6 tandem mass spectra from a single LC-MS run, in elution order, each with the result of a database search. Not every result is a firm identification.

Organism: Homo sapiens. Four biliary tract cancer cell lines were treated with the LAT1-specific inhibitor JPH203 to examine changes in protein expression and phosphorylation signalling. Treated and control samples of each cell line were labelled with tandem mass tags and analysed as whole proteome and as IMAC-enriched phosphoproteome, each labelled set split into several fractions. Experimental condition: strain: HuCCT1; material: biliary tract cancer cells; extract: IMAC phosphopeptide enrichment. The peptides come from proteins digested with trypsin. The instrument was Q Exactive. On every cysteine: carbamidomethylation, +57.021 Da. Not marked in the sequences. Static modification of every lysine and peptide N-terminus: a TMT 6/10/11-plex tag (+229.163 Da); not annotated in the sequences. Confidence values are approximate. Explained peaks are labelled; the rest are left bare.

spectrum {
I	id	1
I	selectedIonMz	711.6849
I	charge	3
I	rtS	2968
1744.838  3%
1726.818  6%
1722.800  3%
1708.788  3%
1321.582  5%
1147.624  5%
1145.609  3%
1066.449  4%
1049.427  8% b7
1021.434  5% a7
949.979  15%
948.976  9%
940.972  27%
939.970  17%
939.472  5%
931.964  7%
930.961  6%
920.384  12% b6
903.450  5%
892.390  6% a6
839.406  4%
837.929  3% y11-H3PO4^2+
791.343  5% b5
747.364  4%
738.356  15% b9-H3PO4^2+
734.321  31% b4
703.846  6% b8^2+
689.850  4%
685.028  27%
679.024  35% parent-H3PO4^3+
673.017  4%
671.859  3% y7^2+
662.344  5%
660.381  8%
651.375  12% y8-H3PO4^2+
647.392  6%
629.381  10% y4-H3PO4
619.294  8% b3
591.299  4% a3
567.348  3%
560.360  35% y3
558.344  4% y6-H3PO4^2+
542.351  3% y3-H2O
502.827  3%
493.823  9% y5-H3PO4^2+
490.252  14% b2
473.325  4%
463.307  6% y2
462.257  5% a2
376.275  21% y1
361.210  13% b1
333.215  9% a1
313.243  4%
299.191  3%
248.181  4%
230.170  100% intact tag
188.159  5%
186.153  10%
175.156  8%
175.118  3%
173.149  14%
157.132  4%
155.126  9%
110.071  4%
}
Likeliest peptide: MEEDGEEKS(ph)PSK
ID confidence: high, 99%
Close rivals: nothing close

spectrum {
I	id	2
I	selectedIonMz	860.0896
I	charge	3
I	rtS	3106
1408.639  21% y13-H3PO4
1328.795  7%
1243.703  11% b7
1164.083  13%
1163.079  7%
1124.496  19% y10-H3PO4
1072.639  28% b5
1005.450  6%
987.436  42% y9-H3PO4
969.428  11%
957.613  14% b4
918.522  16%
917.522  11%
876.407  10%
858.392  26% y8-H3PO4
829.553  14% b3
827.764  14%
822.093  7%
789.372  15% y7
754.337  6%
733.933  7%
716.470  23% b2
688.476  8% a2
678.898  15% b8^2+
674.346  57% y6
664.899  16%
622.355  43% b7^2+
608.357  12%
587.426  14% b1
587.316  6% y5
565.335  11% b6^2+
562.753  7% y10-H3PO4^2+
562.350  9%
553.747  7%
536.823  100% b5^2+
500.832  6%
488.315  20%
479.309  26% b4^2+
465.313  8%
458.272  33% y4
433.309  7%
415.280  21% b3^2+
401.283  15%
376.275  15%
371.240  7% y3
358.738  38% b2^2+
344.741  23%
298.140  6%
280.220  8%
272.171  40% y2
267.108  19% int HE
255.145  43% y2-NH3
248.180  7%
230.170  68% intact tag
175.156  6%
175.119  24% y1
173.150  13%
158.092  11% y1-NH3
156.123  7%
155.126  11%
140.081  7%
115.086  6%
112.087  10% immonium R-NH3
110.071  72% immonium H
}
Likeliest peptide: KEIQN(deam)GNLHES(ph)DSESVPR
ID confidence: fairly high, 90%
Close rivals: nothing close

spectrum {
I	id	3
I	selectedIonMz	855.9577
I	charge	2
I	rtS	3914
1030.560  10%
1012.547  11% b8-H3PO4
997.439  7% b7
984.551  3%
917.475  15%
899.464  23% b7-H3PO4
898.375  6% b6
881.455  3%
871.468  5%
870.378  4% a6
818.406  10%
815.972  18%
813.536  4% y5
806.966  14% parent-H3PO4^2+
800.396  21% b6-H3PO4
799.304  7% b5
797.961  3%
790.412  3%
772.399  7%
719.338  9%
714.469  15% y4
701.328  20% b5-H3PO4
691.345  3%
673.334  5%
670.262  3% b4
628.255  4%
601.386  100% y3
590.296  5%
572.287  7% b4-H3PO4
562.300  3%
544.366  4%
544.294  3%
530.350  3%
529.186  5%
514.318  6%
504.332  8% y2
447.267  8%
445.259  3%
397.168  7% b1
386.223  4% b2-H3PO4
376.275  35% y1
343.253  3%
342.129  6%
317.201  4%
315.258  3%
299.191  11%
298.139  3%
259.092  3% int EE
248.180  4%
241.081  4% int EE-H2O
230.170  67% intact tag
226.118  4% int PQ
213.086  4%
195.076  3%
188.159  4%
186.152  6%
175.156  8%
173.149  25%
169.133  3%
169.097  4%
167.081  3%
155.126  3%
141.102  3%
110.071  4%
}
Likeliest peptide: S(ph)SGEEVVIPQK
ID confidence: medium, 70%
Close rivals: SS(ph)GEEVVIPQK (very low, 25%)

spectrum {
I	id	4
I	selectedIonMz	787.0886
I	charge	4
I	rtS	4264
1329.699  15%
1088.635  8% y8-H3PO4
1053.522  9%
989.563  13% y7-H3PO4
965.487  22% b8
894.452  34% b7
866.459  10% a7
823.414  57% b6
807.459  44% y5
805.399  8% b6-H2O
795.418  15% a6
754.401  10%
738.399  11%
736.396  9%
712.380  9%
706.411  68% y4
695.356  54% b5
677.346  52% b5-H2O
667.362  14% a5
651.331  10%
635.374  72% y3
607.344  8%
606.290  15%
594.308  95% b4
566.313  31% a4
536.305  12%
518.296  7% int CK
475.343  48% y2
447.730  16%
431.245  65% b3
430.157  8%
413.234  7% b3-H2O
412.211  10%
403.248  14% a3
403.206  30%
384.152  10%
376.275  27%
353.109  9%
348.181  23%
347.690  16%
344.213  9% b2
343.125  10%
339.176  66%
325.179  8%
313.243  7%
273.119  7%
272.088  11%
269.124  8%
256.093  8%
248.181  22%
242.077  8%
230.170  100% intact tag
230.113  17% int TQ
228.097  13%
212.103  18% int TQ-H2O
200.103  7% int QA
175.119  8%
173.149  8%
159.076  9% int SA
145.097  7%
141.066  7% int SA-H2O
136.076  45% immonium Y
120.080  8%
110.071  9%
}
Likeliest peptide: GGSYTQAAS(ph)SDSAQGS(ph)DVS(ph)LTACKV
ID confidence: very low, 20%
Close rivals: GGSYTQAAS(ph)SDS(ph)AQGSDVS(ph)LTACKV (very low, 20%); GGSYTQAAS(ph)S(ph)DSAQGSDVS(ph)LTACKV (very low, 15%); GGSYTQAASS(ph)DS(ph)AQGSDVS(ph)LTACKV (very low, 15%); something else (very low, 30%)

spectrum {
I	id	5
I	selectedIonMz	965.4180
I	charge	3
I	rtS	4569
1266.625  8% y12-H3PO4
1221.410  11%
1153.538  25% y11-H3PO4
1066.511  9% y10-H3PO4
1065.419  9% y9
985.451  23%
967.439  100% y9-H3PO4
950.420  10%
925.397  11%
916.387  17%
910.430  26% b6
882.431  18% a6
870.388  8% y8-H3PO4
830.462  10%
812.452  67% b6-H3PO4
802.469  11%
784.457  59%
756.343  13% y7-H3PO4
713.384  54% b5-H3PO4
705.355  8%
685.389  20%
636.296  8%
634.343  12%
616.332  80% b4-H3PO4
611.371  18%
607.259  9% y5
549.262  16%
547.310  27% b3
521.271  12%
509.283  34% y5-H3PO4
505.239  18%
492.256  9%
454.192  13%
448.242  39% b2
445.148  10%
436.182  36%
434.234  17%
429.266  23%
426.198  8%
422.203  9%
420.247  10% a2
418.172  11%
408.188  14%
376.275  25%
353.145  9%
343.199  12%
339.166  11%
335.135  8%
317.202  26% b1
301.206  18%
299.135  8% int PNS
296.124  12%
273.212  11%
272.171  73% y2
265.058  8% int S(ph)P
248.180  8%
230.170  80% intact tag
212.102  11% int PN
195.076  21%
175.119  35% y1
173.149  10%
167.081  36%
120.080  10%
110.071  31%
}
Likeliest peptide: SMVS(ph)PVPS(ph)PTGTISVPNSCPAS(ph)PR
ID confidence: medium, 75%
Close rivals: SMVS(ph)PVPSPTGT(ph)ISVPNSCPAS(ph)PR (very low, 10%); SMVS(ph)PVPSPT(ph)GTISVPNSCPAS(ph)PR (very low, 10%)

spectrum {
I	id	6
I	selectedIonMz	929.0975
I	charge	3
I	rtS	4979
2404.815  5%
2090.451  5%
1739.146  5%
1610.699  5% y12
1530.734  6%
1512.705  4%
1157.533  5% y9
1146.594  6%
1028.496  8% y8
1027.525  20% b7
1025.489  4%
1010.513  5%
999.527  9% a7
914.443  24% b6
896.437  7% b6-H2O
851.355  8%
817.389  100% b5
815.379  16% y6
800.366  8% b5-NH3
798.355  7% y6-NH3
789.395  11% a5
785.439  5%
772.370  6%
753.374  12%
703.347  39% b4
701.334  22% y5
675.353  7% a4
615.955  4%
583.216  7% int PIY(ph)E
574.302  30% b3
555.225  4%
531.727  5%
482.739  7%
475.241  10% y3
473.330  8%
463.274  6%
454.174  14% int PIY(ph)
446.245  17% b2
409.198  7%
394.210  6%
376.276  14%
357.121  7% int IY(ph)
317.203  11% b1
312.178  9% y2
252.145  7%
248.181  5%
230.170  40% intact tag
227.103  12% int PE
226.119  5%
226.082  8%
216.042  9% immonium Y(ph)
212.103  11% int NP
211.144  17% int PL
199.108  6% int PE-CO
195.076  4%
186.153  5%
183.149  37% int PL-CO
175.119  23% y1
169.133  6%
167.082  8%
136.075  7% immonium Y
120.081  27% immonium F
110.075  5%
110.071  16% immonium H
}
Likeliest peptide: SEQENPLFPIY(ph)ENVNPEYHR as its M+1 isotope
ID confidence: high, 99%
Close rivals: nothing close